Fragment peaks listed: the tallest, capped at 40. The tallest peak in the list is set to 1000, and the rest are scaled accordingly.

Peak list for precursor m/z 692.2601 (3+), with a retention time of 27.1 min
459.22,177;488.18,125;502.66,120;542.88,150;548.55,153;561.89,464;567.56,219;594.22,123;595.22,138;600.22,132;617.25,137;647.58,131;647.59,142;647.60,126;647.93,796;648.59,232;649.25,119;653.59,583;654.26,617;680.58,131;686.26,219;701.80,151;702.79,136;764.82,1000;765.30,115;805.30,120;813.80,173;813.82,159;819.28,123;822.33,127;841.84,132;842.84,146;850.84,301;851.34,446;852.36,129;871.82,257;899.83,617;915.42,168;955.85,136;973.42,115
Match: EFGDGS(ph)DENEMEEHELK 0.90
Share of listed intensity explained: 40% | Bonds covered: 5 of 16 | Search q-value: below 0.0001 | Organism: Homo sapiens | Neutral mass: 2073.758 Da
Annotation:
459.22,177 unknown;488.18,125 b5-H2O;502.66,120 unknown;542.88,150 unknown;548.55,153 unknown;561.89,464 unknown;567.56,219 unknown;594.22,123 unknown;595.22,138 unknown;600.22,132 y15+++;617.25,137 unknown;647.58,131 unknown;647.59,142 unknown;647.60,126 unknown;647.93,796 unknown;648.59,232 unknown;649.25,119 y16+++;653.59,583 unknown;654.26,617 unknown;680.58,131 unknown;686.26,219 precursor-H2O+++;701.80,151 y11++;702.79,136 unknown;764.82,1000 y13-H3PO4++;765.30,115 unknown;805.30,120 y13-NH3++;813.80,173 y13++;813.82,159 unknown;819.28,123 b8-H3PO4;822.33,127 y14-H3PO4++;841.84,132 unknown;842.84,146 unknown;850.84,301 y15-H3PO4++;851.34,446 y15-H3PO4++ iso1;852.36,129 unknown;871.82,257 unknown;899.83,617 y15++;915.42,168 y7;955.85,136 unknown;973.42,115 unknown

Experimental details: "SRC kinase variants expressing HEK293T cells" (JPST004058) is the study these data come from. The sample was prepared from Homo sapiens. The sample: strain: HEK293T; material: cell lysate; extract: TiO2 phosphopeptide enrichment. Digestion of the proteins employed trypsin.